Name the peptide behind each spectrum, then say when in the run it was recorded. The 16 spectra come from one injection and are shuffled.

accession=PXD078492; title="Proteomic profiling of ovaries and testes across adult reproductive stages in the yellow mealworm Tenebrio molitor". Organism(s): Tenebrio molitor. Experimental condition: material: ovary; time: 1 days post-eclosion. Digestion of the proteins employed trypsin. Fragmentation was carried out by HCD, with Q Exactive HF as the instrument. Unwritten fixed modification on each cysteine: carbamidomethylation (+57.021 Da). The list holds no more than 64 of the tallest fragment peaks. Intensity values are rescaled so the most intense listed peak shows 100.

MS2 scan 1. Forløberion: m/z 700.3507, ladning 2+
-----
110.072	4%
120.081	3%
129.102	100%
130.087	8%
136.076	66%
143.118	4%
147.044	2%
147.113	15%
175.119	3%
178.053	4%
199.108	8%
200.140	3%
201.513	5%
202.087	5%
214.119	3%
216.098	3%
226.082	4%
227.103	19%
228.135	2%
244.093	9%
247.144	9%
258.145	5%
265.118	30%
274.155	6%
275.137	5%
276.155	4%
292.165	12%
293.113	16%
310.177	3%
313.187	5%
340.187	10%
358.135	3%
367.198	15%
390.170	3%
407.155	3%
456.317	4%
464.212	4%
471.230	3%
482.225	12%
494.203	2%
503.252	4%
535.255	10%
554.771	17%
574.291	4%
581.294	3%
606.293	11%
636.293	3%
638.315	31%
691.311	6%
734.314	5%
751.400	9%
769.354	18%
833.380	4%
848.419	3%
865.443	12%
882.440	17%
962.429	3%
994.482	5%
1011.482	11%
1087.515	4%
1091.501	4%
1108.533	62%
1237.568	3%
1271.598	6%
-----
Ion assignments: y1 = 147.113 | y2 = 276.155 | y4 = 535.255 | y5 = 606.293 | y6 = 769.354 | y7 = 882.440 | y8 = 1011.482 | y9 = 1108.533 | y9^2 = 554.771 | y10 = 1271.598 | b2 = 292.165 | b7 = 865.443 | y1-H2O = 129.102 | y1-NH3 = 130.087 | y2-H2O = 258.145 | y9-NH3 = 1091.501 | b2-H2O = 274.155 | b2-NH3 = 275.137 | b7-NH3 = 848.419 | int(PE-CO) = 199.108 | int(PE) = 227.103 | int(PEI) = 340.187 | int(YPEI) = 503.252 | int(PEIYA) = 574.291 | int(PEIYAC) = 734.314 | imm Y = 136.076
Call: KYPEIYACVEK 0.99
Probably mixed in: YENENIGVDGYK (2+, m/z 700.82): b2 = 293.113 | y2 = 310.177 | y3 = 367.198 | b3 = 407.155 | y4 = 482.225 | y5 = 581.294 | y6 = 638.315 | y7 = 751.400 | y9 = 994.482 | y11 = 1237.568
tR = 51.9 min

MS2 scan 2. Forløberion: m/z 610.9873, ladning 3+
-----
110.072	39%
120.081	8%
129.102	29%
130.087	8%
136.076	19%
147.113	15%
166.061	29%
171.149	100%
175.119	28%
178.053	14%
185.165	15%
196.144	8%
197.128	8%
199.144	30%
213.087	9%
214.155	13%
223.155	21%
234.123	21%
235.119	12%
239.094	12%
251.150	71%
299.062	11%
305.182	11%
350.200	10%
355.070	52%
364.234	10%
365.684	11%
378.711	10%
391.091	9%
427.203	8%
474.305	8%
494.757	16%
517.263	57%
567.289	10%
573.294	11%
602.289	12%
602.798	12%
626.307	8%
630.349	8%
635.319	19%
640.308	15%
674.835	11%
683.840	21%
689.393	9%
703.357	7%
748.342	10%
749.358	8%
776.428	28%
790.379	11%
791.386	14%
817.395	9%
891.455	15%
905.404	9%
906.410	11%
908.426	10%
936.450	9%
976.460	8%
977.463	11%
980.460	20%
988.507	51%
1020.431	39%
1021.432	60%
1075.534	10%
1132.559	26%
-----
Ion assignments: y1 = 175.119 | y4 = 474.305 | y6 = 689.393 | y7 = 776.428 | y8 = 891.455 | y9 = 988.507 | y9^2 = 494.757 | y10 = 1075.534 | y11 = 1132.559 | y12^2 = 635.319 | y13^2 = 683.840 | y16^3 = 573.294 | b2 = 251.150 | b3 = 364.234 | b6^2 = 350.200 | b7^2 = 378.711 | y12-H2O^2 = 626.307 | y13-H2O^2 = 674.835 | a2 = 223.155 | imm H = 110.072
Call: LHITPHGSPDSSQSVIR 0.99
Probably mixed in: VVDDCLPDSAK (2+, m/z 609.79): y1 = 147.113 | b2 = 199.144 | y3 = 305.182 | y5 = 517.263 | y6 = 630.349 | y7 = 790.379 | y8 = 905.404 | y9 = 1020.431
tR = 42.7 min

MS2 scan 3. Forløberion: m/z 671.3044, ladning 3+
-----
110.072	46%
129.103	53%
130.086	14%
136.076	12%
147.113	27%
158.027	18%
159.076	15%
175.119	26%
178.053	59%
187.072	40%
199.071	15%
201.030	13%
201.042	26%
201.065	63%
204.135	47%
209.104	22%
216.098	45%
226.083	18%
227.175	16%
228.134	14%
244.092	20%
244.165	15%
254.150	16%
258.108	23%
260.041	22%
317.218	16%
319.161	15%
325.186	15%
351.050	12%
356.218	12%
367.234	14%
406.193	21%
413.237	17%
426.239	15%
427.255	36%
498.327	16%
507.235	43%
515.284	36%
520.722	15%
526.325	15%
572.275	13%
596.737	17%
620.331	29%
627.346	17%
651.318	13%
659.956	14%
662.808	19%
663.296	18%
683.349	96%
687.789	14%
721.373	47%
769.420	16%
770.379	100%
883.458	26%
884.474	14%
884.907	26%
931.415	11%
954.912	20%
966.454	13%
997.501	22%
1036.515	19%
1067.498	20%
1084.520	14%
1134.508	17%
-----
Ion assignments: y1 = 147.113 | y2 = 204.135 | y3 = 319.161 | y4 = 406.193 | y6 = 620.331 | y7 = 721.373 | y10 = 1036.515 | y12^2 = 651.318 | y14^2 = 770.379 | y16^2 = 884.907 | b2 = 244.092 | b10^2 = 596.737 | y1-H2O = 129.103 | y1-NH3 = 130.086 | b2-H2O = 226.083 | b12-H2O^2 = 687.789 | a2 = 216.098 | imm H = 110.072
Call: NEDNTHHQSEVTLTSDGK 0.99
tR = 18.7 min

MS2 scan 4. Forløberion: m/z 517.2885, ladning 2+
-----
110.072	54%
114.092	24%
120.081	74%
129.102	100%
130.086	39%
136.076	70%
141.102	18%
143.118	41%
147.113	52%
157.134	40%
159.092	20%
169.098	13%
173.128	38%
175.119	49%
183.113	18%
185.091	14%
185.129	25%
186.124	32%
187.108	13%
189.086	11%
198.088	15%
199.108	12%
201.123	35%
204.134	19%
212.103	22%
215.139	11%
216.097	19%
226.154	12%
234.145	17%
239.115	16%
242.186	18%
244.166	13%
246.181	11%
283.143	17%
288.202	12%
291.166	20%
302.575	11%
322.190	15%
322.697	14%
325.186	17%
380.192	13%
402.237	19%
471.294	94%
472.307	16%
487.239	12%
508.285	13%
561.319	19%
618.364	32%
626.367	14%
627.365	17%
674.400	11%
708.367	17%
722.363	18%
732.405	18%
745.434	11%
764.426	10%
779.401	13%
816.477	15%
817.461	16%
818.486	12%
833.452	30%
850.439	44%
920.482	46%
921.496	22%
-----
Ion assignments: y1 = 147.113 | y4 = 471.294 | y5 = 618.364 | y6 = 732.405 | y7 = 833.452 | y8 = 920.482 | b2 = 201.123 | y1-H2O = 129.102 | y1-NH3 = 130.086 | y2-H2O = 242.186 | b2-H2O = 183.113 | a2 = 173.128 | prec-H2O^2 = 508.285 | int(PNL) = 325.186 | imm F = 120.081
Call: ISTNFPNLK 0.99
tR = 62.7 min

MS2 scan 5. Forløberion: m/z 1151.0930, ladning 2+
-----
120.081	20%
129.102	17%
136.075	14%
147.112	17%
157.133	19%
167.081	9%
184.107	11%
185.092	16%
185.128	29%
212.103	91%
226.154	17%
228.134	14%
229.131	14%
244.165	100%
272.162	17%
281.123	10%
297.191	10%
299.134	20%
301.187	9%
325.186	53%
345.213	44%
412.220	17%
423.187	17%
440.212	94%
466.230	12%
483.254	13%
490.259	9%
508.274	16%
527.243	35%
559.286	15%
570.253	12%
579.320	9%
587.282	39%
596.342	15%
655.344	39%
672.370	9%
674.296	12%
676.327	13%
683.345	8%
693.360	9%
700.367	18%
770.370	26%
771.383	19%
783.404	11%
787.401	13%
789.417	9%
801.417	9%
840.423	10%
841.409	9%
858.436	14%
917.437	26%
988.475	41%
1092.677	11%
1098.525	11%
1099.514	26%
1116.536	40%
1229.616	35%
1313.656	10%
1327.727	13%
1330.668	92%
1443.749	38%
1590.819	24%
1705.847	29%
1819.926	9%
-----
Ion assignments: y1 = 147.112 | y2 = 244.165 | y3 = 345.213 | y4 = 508.274 | y5 = 655.344 | y6 = 770.370 | y7 = 917.437 | y8 = 988.475 | y9 = 1116.536 | y10 = 1229.616 | y11 = 1330.668 | y12 = 1443.749 | y13 = 1590.819 | y14 = 1705.847 | b2 = 185.128 | b3 = 272.162 | b5 = 483.254 | b6 = 596.342 | b8 = 858.436 | y1-H2O = 129.102 | y2-H2O = 226.154 | y4-H2O = 490.259 | y9-H2O = 1098.525 | y9-NH3 = 1099.514 | y13-NH3^2 = 787.401 | b5-NH3 = 466.230 | b7-H2O = 693.360 | b8-H2O = 840.423 | b8-NH3 = 841.409 | a2 = 157.133 | int(SP-H2O) = 167.081 | int(PN-CO) = 184.107 | int(SP) = 185.092 | int(PN) = 212.103 | int(NL) = 228.134 | int(SPN-H2O) = 281.123 | int(SPN) = 299.134 | int(PNL) = 325.186 | int(LSPN) = 412.220 | int(PNLD) = 440.212 | int(PNLDF) = 587.282 | int(PNLDFI) = 700.367 | imm F = 120.081 | imm Y = 136.075
Call: ALSPNLDFITLQAFDFYTPK 0.99
tR = 116.7 min

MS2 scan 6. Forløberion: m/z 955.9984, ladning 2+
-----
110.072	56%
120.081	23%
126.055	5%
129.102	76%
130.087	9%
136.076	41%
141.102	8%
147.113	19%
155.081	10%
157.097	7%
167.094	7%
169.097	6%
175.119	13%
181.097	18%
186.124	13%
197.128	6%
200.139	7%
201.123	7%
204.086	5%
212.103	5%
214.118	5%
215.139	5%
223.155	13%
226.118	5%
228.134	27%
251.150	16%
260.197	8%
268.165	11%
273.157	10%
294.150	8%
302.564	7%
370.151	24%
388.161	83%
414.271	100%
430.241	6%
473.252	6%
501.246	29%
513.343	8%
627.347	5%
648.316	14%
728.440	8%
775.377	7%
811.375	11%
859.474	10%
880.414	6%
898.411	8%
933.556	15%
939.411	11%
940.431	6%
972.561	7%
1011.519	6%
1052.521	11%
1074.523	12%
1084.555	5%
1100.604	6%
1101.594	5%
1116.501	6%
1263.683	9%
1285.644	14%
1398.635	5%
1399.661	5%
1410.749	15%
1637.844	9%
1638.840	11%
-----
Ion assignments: y1 = 147.113 | y2 = 260.197 | y4 = 414.271 | y5 = 513.343 | y8 = 728.440 | y9 = 859.474 | y9^2 = 430.241 | y10 = 972.561 | y11 = 1100.604 | y12 = 1263.683 | y13 = 1410.749 | b3 = 388.161 | b4 = 501.246 | b5 = 648.316 | b6 = 811.375 | b8 = 1052.521 | b12 = 1398.635 | y1-H2O = 129.102 | y1-NH3 = 130.087 | b3-H2O = 370.151 | a4 = 473.252 | int(PG) = 155.081 | int(VP) = 197.128 | int(HI-CO) = 223.155 | int(GAV) = 228.134 | int(HI) = 251.150 | int(AVP) = 268.165 | imm H = 110.072 | imm F = 120.081 | imm Y = 136.076
Call: SYHIFYQIMSGAVPGLK 0.99
tR = 111.3 min

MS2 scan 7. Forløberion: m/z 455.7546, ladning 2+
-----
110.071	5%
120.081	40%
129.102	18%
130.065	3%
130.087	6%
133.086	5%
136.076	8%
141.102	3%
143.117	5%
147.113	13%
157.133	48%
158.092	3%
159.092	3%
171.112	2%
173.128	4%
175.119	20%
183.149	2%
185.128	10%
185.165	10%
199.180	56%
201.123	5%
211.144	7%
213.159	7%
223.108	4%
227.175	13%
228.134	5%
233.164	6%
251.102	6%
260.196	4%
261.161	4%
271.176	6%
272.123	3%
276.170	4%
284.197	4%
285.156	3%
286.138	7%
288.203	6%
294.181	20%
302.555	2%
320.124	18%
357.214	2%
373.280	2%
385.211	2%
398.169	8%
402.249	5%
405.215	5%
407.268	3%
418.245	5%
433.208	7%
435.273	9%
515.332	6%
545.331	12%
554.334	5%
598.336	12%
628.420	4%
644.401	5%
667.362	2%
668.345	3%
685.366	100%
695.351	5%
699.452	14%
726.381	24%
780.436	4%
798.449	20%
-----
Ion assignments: y1 = 147.113 | y2 = 294.181 | y3 = 407.268 | y4 = 554.334 | y6 = 726.381 | b2 = 185.128 | y1-H2O = 129.102 | y1-NH3 = 130.087 | y2-H2O = 276.170 | a2 = 157.133 | int(LGD) = 286.138 | int(GDF) = 320.124 | int(LGDF) = 433.208 | imm F = 120.081
Call: ALGDFIFK 0.99
tR = 96.0 min

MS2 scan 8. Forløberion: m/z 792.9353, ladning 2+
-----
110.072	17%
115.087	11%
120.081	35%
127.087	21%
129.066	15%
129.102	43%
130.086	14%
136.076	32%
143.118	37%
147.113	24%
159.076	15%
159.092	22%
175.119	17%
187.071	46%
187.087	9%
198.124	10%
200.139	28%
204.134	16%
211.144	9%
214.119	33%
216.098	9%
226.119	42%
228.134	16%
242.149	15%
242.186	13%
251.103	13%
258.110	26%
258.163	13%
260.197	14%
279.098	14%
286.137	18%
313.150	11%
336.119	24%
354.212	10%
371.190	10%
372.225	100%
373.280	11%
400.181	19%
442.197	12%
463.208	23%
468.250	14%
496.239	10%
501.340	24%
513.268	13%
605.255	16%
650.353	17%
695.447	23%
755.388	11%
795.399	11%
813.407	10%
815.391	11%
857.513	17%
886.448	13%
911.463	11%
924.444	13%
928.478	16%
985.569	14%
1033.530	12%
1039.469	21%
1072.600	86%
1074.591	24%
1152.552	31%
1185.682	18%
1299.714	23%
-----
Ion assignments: y1 = 147.113 | y2 = 260.197 | y3 = 373.280 | y5 = 501.340 | y8 = 857.513 | y9 = 985.569 | y10 = 1072.600 | y11 = 1185.682 | y12 = 1299.714 | b2 = 187.071 | b3 = 286.137 | b4 = 400.181 | b5 = 513.268 | y1-H2O = 129.102 | y1-NH3 = 130.086 | y2-H2O = 242.186 | b5-NH3 = 496.239 | a2 = 159.076 | int(LGA) = 242.149
Call: GEVNISQDQLGALLK 0.99
Probably mixed in: DYGVLDEESGVTFR (2+, m/z 793.87): y1 = 175.119 | b2 = 279.098 | b3 = 336.119 | y7 = 795.399 | y8 = 924.444 | y9 = 1039.469 | y10 = 1152.552
tR = 100.4 min

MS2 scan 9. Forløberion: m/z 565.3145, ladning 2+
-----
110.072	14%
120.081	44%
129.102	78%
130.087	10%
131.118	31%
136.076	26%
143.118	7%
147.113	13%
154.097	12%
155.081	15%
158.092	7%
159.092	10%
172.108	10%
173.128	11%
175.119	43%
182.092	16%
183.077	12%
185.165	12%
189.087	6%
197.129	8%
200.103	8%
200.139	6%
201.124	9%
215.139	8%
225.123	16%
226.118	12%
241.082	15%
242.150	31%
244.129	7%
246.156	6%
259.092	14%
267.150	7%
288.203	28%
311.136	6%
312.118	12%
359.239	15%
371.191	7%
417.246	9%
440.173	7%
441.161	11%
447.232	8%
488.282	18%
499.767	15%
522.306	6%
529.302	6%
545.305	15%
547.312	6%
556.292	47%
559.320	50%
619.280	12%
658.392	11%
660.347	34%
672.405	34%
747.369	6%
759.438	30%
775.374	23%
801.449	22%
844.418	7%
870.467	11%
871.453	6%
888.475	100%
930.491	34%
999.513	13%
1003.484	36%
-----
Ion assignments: y1 = 175.119 | y2 = 288.203 | y3 = 417.246 | y4 = 545.305 | y5 = 658.392 | y6 = 759.438 | y7 = 888.475 | b2 = 242.150 | b3 = 371.191 | y1-NH3 = 158.092 | y7-H2O = 870.467 | y7-NH3 = 871.453 | y8-NH3 = 999.513 | y8-H2O^2 = 499.767 | b2-NH3 = 225.123
Call: LQETLQELR 0.99
Probably mixed in: QAEELAELAR (2+, m/z 565.30): b2 = 200.103 | y2 = 246.156 | y3 = 359.239 | y4 = 488.282 | y5 = 559.320 | y6 = 672.405 | y7 = 801.449 | y8 = 930.491
tR = 54.4 min

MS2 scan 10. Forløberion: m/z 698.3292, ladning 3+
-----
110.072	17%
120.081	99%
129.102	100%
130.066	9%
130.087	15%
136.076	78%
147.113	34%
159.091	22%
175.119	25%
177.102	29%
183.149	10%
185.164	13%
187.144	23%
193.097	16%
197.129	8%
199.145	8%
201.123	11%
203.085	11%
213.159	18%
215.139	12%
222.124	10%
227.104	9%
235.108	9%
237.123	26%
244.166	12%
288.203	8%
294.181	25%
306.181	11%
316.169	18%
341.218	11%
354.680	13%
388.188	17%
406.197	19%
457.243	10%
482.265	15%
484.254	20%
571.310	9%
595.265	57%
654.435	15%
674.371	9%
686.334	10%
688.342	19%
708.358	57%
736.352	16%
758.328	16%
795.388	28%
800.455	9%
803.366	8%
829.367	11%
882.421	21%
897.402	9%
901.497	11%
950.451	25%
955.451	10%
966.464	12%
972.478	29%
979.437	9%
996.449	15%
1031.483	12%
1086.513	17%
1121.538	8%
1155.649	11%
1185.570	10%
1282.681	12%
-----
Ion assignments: y1 = 147.113 | y2 = 294.181 | y4 = 482.265 | y6 = 708.358 | y6^2 = 354.680 | y7 = 795.388 | y8 = 882.421 | b6 = 736.352 | b8 = 950.451 | y1-H2O = 129.102 | y1-NH3 = 130.087 | y9-NH3 = 979.437 | a2 = 237.123 | imm F = 120.081 | imm Y = 136.076
Call: TYKIDDVDFNSSPESTFK 0.99
tR = 86.2 min

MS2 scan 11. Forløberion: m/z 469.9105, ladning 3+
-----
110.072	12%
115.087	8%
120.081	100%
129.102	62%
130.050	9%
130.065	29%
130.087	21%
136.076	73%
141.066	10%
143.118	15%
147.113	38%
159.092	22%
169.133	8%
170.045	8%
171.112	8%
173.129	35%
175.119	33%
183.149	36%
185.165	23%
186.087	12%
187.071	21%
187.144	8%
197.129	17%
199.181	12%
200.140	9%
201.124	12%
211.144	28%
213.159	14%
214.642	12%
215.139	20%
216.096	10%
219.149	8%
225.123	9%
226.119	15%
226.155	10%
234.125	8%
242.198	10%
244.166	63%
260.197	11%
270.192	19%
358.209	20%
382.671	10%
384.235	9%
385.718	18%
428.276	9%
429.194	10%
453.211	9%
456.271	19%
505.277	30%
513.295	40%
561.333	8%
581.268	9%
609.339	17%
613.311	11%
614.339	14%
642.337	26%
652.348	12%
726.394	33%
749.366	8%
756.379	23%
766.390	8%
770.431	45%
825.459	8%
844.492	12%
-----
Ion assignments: y1 = 147.113 | y2 = 244.166 | y3 = 358.209 | y4 = 505.277 | y5 = 652.348 | y6 = 766.390 | b2 = 270.192 | b3 = 456.271 | b4 = 513.295 | b5 = 642.337 | b6 = 756.379 | y1-H2O = 129.102 | y1-NH3 = 130.087 | y2-H2O = 226.155 | y6-NH3 = 749.366 | a2 = 242.198 | a3 = 428.276 | a5 = 614.339 | imm F = 120.081 | imm W = 159.092
Call: RLWGENFFNPK 0.99
tR = 83.2 min

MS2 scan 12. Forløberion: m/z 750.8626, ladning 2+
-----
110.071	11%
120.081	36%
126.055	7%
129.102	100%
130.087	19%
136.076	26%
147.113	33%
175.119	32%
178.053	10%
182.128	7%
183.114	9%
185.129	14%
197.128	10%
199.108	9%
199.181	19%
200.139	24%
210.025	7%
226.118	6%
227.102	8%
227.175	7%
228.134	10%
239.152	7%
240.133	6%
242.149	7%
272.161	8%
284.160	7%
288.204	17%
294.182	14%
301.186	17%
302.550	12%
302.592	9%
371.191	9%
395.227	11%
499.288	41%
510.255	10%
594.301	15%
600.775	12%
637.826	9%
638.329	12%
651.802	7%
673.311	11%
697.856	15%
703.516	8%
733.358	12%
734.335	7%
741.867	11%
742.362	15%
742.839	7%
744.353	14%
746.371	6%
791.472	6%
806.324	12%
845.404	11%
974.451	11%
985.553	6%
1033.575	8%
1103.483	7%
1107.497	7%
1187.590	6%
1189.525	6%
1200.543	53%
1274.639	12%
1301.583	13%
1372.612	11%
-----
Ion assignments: y1 = 147.113 | y2 = 294.182 | y3 = 395.227 | y4 = 510.255 | y5 = 673.311 | y6 = 744.353 | y7 = 845.404 | y8 = 974.451 | y9 = 1103.483 | y10 = 1200.543 | y10^2 = 600.775 | y11 = 1301.583 | y12 = 1372.612 | b2 = 200.139 | b3 = 301.186 | y1-H2O = 129.102 | y1-NH3 = 130.087 | b2-H2O = 182.128 | b2-NH3 = 183.114 | b3-NH3 = 284.160 | b11-H2O = 1189.525 | prec-H2O^2 = 741.867 | prec-NH3^2 = 742.362 | int(TP) = 199.108 | int(PE) = 227.102 | imm F = 120.081 | imm Y = 136.076
Call: KATPEETAYDTFK 0.99
tR = 46.3 min

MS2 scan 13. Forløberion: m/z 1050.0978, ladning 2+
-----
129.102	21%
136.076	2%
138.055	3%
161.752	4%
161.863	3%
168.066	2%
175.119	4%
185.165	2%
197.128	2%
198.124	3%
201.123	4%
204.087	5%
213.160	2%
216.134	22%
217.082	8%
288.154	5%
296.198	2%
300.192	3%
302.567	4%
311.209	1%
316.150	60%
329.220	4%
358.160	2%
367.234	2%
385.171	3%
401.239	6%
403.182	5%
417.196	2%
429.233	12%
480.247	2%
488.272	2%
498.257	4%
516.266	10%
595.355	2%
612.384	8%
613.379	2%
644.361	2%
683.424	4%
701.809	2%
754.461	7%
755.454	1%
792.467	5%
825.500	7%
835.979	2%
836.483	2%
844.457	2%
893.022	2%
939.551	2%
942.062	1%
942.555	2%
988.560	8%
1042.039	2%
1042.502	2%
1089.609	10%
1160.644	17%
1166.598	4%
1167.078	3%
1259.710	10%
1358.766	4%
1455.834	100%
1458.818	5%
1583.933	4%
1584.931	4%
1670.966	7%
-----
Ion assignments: y1 = 175.119 | y5 = 612.384 | y6 = 683.424 | y7 = 754.461 | y8 = 825.500 | y9 = 988.560 | y10 = 1089.609 | y11 = 1160.644 | y12 = 1259.710 | y13 = 1358.766 | y14 = 1455.834 | y15 = 1583.933 | y15^2 = 792.467 | y16 = 1670.966 | y16^2 = 835.979 | y18^2 = 942.062 | b2 = 217.082 | b3 = 316.150 | b4 = 429.233 | b5 = 516.266 | b6 = 644.361 | b9 = 939.551 | y5-NH3 = 595.355 | b5-H2O = 498.257 | a3 = 288.154 | a4 = 401.239 | a5 = 488.272 | int(VI-CO) = 185.165 | int(PV) = 197.128 | int(SK-H2O) = 198.124 | int(IS) = 201.123 | int(VI) = 213.160 | int(SK) = 216.134 | int(PVV) = 296.198 | int(VIS) = 300.192 | int(ISK-H2O) = 311.209 | int(ISK) = 329.220 | int(PVVA) = 367.234 | imm Y = 136.076 | y16^2 iso1 = 836.483 | y15 iso1 = 1584.931
Call: TDVISKPVVATYAAAPIVQR 0.99
tR = 88.0 min

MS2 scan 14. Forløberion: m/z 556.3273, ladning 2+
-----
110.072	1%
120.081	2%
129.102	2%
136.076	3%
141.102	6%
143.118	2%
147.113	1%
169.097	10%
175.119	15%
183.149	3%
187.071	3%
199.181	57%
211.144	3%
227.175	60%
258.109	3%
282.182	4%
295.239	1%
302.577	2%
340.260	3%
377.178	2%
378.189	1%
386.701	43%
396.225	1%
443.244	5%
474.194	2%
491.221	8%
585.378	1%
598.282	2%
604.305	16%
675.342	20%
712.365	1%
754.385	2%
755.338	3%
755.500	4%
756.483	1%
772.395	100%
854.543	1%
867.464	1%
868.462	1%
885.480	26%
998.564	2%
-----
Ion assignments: y1 = 175.119 | y3 = 377.178 | y4 = 491.221 | y5 = 604.305 | y6 = 675.342 | y7 = 772.395 | y7^2 = 386.701 | y8 = 885.480 | y8^2 = 443.244 | y9 = 998.564 | b2 = 227.175 | b3 = 340.260 | y4-NH3 = 474.194 | y7-H2O = 754.385 | y7-NH3^2 = 378.189 | y8-H2O = 867.464 | a2 = 199.181 | int(PA-CO) = 141.102 | int(PA) = 169.097 | int(LP-CO) = 183.149 | int(LP) = 211.144 | int(LPA) = 282.182 | int(PALN) = 396.225 | int(PALNSD) = 598.282 | y8-H2O iso1 = 868.462
Call: LILPALNSDR 0.99
tR = 79.6 min

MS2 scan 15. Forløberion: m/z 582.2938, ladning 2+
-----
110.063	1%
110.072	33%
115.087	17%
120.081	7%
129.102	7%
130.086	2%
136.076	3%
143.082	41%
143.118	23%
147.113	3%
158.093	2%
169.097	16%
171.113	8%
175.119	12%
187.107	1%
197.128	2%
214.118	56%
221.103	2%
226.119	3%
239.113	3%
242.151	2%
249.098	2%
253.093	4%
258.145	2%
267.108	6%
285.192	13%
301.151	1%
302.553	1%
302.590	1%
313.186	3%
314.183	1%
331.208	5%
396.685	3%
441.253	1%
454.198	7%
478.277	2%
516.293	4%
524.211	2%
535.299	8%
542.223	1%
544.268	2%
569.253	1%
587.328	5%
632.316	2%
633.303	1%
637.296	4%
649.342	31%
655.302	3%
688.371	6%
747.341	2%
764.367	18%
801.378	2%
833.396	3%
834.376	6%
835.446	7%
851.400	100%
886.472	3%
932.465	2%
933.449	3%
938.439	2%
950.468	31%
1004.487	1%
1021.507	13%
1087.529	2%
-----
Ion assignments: y1 = 175.119 | y3 = 331.208 | y4 = 478.277 | y5 = 535.299 | y6 = 649.342 | y7 = 764.367 | y8 = 851.400 | y9 = 950.468 | y10 = 1021.507 | b2 = 143.082 | b3 = 214.118 | b4 = 313.186 | y1-NH3 = 158.093 | y3-NH3 = 314.183 | y6-NH3 = 632.316 | y7-NH3 = 747.341 | y8-H2O = 833.396 | y8-NH3 = 834.376 | y9-H2O = 932.465 | y9-NH3 = 933.449 | y10-NH3 = 1004.487 | a2 = 115.087 | a4 = 285.192 | int(AV-CO) = 143.118 | int(VS-H2O) = 169.097 | int(AV) = 171.113 | int(VS) = 187.107 | int(AAV) = 242.151 | int(AVS) = 258.145 | imm F = 120.081
Call: AAAVSDNGFGVR 0.99
Probably mixed in: HETSSIHDFTAGVANR (3+, m/z 581.28): b2 = 267.108 | b5 = 542.223 | y6 = 587.328 | b6 = 655.302 | y7 = 688.371 | y8 = 835.446 | y10 = 1087.529
tR = 43.8 min

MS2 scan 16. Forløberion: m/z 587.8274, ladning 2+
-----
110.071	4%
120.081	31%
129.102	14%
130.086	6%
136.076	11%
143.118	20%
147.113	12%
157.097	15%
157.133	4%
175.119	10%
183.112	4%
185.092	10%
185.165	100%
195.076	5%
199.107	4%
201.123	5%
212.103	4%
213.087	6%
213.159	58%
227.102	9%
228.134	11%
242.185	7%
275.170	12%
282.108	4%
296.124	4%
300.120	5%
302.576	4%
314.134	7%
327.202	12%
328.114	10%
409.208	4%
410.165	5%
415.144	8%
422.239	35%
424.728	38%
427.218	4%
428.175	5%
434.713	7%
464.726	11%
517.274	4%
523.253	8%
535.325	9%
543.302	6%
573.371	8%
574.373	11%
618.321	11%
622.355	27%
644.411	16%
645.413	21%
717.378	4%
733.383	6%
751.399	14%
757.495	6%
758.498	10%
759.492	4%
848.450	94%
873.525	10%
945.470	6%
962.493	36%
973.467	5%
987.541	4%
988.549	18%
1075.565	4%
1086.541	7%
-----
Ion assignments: y1 = 147.113 | y3 = 275.170 | y4 = 422.239 | y5 = 535.325 | y6 = 622.355 | y7 = 751.399 | y8 = 848.450 | y8^2 = 424.728 | y9 = 962.493 | b2 = 213.159 | b3 = 327.202 | y1-H2O = 129.102 | y1-NH3 = 130.086 | y2-NH3 = 201.123 | y7-H2O = 733.383 | y9-NH3 = 945.470 | a2 = 185.165 | int(PE-CO) = 199.107 | int(NP) = 212.103 | int(PE) = 227.102 | int(LN) = 228.134 | int(PES-H2O) = 296.124 | int(PES) = 314.134 | int(PESI) = 427.218 | int(NPES) = 428.175 | imm F = 120.081
Call: VLNPESIFGAK 0.99
tR = 90.9 min